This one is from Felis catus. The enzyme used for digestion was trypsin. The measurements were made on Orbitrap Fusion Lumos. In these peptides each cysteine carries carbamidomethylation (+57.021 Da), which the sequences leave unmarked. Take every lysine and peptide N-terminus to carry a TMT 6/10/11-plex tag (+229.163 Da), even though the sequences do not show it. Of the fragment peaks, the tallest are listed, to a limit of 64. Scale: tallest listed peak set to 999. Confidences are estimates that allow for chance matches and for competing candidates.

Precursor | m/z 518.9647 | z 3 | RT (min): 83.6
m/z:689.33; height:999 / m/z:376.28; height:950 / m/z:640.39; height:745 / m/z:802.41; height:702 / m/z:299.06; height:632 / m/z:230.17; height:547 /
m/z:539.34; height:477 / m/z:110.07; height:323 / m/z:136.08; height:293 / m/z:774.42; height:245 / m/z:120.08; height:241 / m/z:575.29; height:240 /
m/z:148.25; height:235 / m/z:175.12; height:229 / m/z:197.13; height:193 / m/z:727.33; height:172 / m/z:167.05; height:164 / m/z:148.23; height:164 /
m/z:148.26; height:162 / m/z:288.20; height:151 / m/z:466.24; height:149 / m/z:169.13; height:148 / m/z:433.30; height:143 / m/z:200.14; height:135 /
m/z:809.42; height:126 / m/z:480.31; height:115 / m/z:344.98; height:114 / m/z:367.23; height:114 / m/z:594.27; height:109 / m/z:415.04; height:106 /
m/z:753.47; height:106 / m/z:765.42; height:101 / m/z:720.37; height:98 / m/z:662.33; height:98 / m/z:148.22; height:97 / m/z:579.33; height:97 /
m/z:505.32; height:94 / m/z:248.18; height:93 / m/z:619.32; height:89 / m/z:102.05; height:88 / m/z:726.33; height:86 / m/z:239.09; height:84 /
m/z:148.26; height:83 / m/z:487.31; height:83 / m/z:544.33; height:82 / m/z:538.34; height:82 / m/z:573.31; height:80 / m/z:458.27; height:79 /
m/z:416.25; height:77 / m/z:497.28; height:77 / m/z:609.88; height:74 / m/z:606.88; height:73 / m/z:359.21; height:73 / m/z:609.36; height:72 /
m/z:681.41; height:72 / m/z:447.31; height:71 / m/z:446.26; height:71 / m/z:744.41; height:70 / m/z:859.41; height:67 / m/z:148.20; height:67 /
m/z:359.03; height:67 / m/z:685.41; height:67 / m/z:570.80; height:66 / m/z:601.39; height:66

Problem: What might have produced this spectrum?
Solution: ESENLLTYK
Estimated probability: 99%

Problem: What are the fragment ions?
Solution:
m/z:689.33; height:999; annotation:b(4) / m/z:376.28; height:950; annotation:y(1) / m/z:640.39; height:745; annotation:y(3) / m/z:802.41; height:702; annotation:b(5) / m/z:299.06; height:632; annotation:? / m/z:230.17; height:547; annotation:intact tag /
m/z:539.34; height:477; annotation:y(2) / m/z:110.07; height:323; annotation:? / m/z:136.08; height:293; annotation:Imm-Y / m/z:774.42; height:245; annotation:a(5) / m/z:120.08; height:241; annotation:? / m/z:575.29; height:240; annotation:b(3) /
m/z:148.25; height:235; annotation:? / m/z:175.12; height:229; annotation:? / m/z:197.13; height:193; annotation:? / m/z:727.33; height:172; annotation:? / m/z:167.05; height:164; annotation:? / m/z:148.23; height:164; annotation:? /
m/z:148.26; height:162; annotation:? / m/z:288.20; height:151; annotation:? / m/z:466.24; height:149; annotation:? / m/z:169.13; height:148; annotation:? / m/z:433.30; height:143; annotation:? / m/z:200.14; height:135; annotation:? /
m/z:809.42; height:126; annotation:? / m/z:480.31; height:115; annotation:? / m/z:344.98; height:114; annotation:? / m/z:367.23; height:114; annotation:? / m/z:594.27; height:109; annotation:? / m/z:415.04; height:106; annotation:? /
m/z:753.47; height:106; annotation:y(4) / m/z:765.42; height:101; annotation:? / m/z:720.37; height:98; annotation:? / m/z:662.33; height:98; annotation:? / m/z:148.22; height:97; annotation:? / m/z:579.33; height:97; annotation:? /
m/z:505.32; height:94; annotation:? / m/z:248.18; height:93; annotation:? / m/z:619.32; height:89; annotation:? / m/z:102.05; height:88; annotation:Imm-E / m/z:726.33; height:86; annotation:? / m/z:239.09; height:84; annotation:? /
m/z:148.26; height:83; annotation:? / m/z:487.31; height:83; annotation:? / m/z:544.33; height:82; annotation:? / m/z:538.34; height:82; annotation:? / m/z:573.31; height:80; annotation:? / m/z:458.27; height:79; annotation:? /
m/z:416.25; height:77; annotation:? / m/z:497.28; height:77; annotation:? / m/z:609.88; height:74; annotation:? / m/z:606.88; height:73; annotation:? / m/z:359.21; height:73; annotation:b(1) / m/z:609.36; height:72; annotation:? /
m/z:681.41; height:72; annotation:? / m/z:447.31; height:71; annotation:? / m/z:446.26; height:71; annotation:? / m/z:744.41; height:70; annotation:? / m/z:859.41; height:67; annotation:? / m/z:148.20; height:67; annotation:? /
m/z:359.03; height:67; annotation:? / m/z:685.41; height:67; annotation:? / m/z:570.80; height:66; annotation:? / m/z:601.39; height:66; annotation:?